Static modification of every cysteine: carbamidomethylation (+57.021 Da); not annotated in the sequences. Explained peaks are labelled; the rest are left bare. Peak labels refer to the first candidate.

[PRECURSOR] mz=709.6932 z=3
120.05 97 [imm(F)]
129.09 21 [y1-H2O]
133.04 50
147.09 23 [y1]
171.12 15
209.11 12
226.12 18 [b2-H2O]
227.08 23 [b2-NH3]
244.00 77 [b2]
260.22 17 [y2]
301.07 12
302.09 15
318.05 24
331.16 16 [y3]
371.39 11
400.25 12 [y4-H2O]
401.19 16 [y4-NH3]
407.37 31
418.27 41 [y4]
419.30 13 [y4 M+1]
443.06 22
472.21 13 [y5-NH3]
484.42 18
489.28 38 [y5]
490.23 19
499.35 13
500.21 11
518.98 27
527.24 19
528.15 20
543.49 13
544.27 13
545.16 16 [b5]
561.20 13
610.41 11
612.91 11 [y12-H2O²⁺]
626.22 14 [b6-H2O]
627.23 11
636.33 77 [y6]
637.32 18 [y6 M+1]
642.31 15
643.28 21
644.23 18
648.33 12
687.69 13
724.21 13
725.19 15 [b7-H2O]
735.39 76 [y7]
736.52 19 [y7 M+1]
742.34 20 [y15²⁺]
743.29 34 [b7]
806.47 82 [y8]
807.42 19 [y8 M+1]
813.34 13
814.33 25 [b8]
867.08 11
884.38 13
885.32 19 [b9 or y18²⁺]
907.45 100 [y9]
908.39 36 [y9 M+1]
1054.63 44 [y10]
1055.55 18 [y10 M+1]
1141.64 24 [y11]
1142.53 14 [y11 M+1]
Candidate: DQN(deam)GEVVAATSFTAVFASALK - probable, 90%
Modified residues: deamidation on N3 | Theoretical neutral mass: 2126.0532 Da | Explained intensity: 68% | Bond coverage: 16 of 20 | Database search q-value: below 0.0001 | Neutral mass: 2126.058 Da | Order taken from the database: D1-Q2, N3-E5, A9-T10

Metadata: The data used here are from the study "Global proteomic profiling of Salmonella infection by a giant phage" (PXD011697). Sample organism: Salmonella phage SPN3US. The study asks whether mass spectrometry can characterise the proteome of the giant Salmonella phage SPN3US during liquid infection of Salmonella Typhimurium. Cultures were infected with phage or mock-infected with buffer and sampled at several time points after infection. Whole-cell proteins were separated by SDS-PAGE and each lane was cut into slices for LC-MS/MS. For digestion, trypsin was used. Instrument = Orbitrap Fusion Lumos. The fragment scans are low resolution (about ±0.5 m/z).